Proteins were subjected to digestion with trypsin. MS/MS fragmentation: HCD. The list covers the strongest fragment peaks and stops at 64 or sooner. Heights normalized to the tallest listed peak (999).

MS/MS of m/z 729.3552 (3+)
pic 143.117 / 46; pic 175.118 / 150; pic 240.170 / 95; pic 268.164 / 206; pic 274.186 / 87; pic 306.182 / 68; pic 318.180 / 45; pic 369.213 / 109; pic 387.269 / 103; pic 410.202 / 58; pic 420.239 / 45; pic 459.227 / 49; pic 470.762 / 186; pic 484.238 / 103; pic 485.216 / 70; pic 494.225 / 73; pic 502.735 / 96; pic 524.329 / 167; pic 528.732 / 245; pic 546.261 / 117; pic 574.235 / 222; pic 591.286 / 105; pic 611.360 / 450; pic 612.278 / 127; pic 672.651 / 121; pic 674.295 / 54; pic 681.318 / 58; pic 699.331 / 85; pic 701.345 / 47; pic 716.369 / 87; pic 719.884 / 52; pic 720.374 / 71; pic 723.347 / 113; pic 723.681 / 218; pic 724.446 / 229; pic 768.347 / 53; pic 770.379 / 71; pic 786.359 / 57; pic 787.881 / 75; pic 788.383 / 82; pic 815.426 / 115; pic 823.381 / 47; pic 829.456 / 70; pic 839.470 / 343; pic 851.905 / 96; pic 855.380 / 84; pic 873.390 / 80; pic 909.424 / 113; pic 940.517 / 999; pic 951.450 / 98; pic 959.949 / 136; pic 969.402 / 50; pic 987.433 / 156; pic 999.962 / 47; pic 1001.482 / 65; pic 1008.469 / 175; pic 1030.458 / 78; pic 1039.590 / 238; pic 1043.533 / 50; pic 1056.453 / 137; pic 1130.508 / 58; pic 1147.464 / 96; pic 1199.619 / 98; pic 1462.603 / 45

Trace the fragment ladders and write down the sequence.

The precursor's neutral mass is 2185.044 Da, given m/z 729.3552 and charge 3+.

Starting from water plus a proton (19.018), the y series reads from the C-terminus:
y1 175.118: +156.100 = R
y2 274.186: +99.068 = V
y3 387.269: +113.083 = L/I
y4 524.329: +137.060 = H
y5 611.360: +87.031 = S
y6 724.446: +113.086 = L/I
y7 839.470: +115.024 = D
y8 940.517: +101.047 = T
y9 1039.590: +99.073 = V
y10 1199.619: +160.029 = C(+57.02)
Going from the last y ion to the whole peptide (MH+): 986.43 = a stretch that the mass alone does not identify

The b ions, taken from the N-terminus, build up from a proton (1.007):
b? 268.164: +267.157 = a stretch that the mass alone does not identify
b? 369.213: +101.049 = T
b? 484.238: +115.025 = D
b? 699.331: +215.093 = a gap consistent with N + T, or Q + S
b? 786.359: +87.028 = S
b? 873.390: +87.031 = S
b? 987.433: +114.043 = N
b? 1147.464: +160.031 = C(+57.02)
b? 1462.603: +315.139 = a gap consistent with E + W

Sequence with mass gaps: (267.157 Da)TD(215.093 Da)SSNC[Carbamidomethyl]VTDLSHLVR. Any L could be I.

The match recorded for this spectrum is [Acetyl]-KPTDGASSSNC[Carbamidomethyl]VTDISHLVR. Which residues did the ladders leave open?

[Acetyl]-KP accounts for the 267.157 gap (calc. 267.158).
GAS accounts for the 215.093 gap (calc. 215.091).
The peptide's calculated mass is 2185.043 Da.

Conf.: 0.99
Annotation: 940.517 y8 | 611.360 y5 | 839.470 y7 | 1039.590 y9 | 724.446 y6 | 574.235 b11++ | 723.681 precursor-NH3+++ | 268.164 b2 | 470.762 y8++ | 1008.469 y19++ | 524.329 y4 | 987.433 b10 | 175.118 y1 | 959.949 y18++ | 672.651 y19+++ | 909.424 y17++ | 723.347 precursor-H2O+++ | 369.213 b3 | 387.269 y3 | 484.238 b4 | 1199.619 y10 | 1147.464 b11 | 851.905 y16++ | 240.170 a2 | 274.186 y2 | 699.331 b7 | 855.380 b9-H2O | 788.383 y14++ iso1 | 873.390 b9 | 787.881 y14++ | 494.225 b10++ | 485.216 b10-H2O++ | 306.182 y5++ | 681.318 b7-H2O | 786.359 b8 | 674.295 b13++ | 768.347 b8-H2O | 999.962 y19-NH3++ | 143.117 a1 | 1462.603 b14 | 420.239 y7++